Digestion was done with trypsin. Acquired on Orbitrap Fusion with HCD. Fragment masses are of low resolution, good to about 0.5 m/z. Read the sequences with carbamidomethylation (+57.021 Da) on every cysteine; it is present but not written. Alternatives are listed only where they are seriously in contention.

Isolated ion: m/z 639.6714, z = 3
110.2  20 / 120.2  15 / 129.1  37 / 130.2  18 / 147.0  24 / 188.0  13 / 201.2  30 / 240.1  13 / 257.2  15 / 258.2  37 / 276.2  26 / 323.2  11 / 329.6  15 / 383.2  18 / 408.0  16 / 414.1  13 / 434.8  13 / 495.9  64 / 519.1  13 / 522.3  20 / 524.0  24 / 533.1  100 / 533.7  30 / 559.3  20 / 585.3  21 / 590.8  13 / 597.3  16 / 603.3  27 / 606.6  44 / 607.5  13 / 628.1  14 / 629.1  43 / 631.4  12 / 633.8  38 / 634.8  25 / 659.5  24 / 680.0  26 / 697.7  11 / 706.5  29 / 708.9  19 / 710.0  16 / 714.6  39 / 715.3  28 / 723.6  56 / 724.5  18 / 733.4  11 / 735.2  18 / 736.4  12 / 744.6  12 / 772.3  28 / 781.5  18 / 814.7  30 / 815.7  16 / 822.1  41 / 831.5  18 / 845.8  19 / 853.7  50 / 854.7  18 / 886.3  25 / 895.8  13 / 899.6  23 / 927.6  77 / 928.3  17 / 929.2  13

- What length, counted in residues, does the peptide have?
  16 residues.

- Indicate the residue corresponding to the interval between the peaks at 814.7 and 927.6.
  A residue mass of 113.1, that of leucine or isoleucine (L/I), matches the observed gap of 112.9.

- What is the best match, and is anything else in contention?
  RPEQFVGIHFFSPVEK
P(correct): 98%

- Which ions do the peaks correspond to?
  147.0 -> y1, 276.2 -> y2, 559.3 -> y5, 706.5 -> y6, 853.7 -> y7, 495.9 -> y8^2+, 383.2 -> b3, 814.7 -> b7, 408.0 -> b7^2+, 927.6 -> b8, 533.1 -> b9^2+, 606.6 -> b10^2+, 680.0 -> b11^2+, 723.6 -> b12^2+, 772.3 -> b13^2+, 886.3 -> b15^2+, 524.0 -> b9-H2O^2+, 714.6 -> b12-H2O^2+, 129.1 -> a1 or y1-H2O, 633.8 -> precursor-H2O^3+, 110.2 -> H immonium, 120.2 -> F immonium, 815.7 -> b7 iso1, 854.7 -> y7 iso1